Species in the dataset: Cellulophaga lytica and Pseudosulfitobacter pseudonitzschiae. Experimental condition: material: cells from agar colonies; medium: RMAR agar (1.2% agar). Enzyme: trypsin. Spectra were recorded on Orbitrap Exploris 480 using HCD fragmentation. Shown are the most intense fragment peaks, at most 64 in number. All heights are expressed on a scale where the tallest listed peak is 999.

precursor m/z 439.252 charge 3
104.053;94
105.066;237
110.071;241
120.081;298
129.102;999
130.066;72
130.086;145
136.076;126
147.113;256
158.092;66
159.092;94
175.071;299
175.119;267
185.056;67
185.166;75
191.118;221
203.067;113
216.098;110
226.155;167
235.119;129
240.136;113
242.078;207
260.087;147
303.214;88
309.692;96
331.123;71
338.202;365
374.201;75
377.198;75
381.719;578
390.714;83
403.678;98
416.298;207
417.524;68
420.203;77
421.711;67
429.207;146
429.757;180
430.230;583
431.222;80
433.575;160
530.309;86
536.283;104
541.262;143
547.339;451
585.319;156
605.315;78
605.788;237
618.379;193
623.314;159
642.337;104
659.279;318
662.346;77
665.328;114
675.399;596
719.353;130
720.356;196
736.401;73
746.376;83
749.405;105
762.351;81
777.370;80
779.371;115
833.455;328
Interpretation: KEPKPLSNQFK, 99%
PTMs: none; Monoisotopic mass: 1314.7296 Da; Bonds covered: 5 of 10; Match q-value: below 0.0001; Protein match: Maf-like protein (Celly_3153, F0RE15); Residues: 41-51; Organism: Cellulophaga lytica; Measured neutral mass: 1314.734 Da; Order taken from the database: K1-K4, N8-F10
Identified fragments:
120.081 → imm. F
129.102 → y1-H2O
130.086 → y1-NH3
147.113 → y1
240.136 → b2-H2O
433.575 → prec-NH3 3+
536.283 → y4
585.319 → b10 2+
623.314 → y5
736.401 → y6
833.455 → y7